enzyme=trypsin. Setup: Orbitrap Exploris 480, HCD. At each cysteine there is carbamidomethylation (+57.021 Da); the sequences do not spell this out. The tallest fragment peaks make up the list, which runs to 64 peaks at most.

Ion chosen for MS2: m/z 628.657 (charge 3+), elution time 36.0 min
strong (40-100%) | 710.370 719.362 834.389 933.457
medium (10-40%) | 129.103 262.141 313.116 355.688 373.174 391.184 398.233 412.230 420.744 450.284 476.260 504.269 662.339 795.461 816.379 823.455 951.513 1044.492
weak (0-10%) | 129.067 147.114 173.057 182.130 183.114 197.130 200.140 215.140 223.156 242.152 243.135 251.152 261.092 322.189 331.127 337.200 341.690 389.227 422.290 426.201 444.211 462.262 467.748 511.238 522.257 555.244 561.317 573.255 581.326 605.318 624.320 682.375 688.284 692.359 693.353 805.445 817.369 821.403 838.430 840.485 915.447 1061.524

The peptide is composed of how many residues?
Residue count: 17.

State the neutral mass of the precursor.
1882.949 Da [(m/z − 1.00728) × 3].

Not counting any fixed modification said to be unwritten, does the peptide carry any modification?
Yes, it is modified: deamidation on N10.

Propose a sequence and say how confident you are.
* KAHIMEIQVN(deam)GGTIEDK (prob. 0.99)

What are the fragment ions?
129.103 y1-H2O; 147.114 y1; 173.057 internal N(deam)G; 182.130 b2-H2O; 183.114 b2-NH3; 197.130 internal TI-H2O; 200.140 b2; 215.140 internal TI; 223.156 internal HI-CO; 242.152 internal IQ; 243.135 internal EI; 251.152 internal HI; 261.092 internal ME; 262.141 y2; 322.189 internal AHI; 331.127 internal N(deam)GGT; 337.200 b3; 355.688 b6++; 373.174 y3-H2O; 391.184 y3; 412.230 b7++; 422.290 a4; 450.284 b4; 467.748 b8-NH3++; 476.260 b8++; 504.269 y4; 511.238 internal HIME; 522.257 y10-H2O++; 581.326 b5; 605.318 y5; 662.339 y6; 682.375 a6; 692.359 b6-H2O; 710.370 b6; 719.362 y7; 795.461 a7; 805.445 b7-H2O; 816.379 y8-H2O; 817.369 y8-NH3; 823.455 b7; 834.389 y8; 915.447 y9-H2O; 933.457 y9; 951.513 b8; 1044.492 y10-NH3; 1061.524 y10

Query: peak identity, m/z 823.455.
That's b7 at m/z 823.455, in other words the first 7 residues (KAHIMEI), charge 1+.

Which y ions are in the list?
y1, y2, y3, y4, y5, y6, y7, y8, y9 and y10.

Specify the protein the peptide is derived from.
60S ribosomal protein L3 (LOC113506956, A0A7E5WYP5), residues 177 to 193.

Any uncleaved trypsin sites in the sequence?
Yes; the enzyme missed 1, after K1.